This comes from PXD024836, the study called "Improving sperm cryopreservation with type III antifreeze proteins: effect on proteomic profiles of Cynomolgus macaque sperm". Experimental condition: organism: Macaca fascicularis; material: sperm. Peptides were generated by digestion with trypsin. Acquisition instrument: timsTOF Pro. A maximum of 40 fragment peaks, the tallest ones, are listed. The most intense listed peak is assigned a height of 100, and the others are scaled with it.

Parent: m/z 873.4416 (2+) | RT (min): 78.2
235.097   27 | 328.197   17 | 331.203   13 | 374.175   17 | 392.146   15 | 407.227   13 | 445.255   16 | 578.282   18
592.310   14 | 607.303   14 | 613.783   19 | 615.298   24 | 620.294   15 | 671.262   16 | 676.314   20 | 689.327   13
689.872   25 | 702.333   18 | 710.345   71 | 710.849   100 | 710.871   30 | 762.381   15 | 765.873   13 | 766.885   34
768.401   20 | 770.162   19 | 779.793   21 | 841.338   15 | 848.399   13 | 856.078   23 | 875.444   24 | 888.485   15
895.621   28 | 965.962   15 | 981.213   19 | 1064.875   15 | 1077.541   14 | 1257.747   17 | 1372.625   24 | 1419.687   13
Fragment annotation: 331.203 y3 +VGR, 762.381 y7, 1419.687 y13, 710.345 y13^2+, 766.885 y14^2+ +L, 407.227 b4-NH3, 710.849 y13^2+ isotope
Assignment: VNLPADLFNSVMNVGR
Confidence: 65%
Alternative assignments: another sequence or form (confidence 35%)
Precursor neutral mass: 1744.869 Da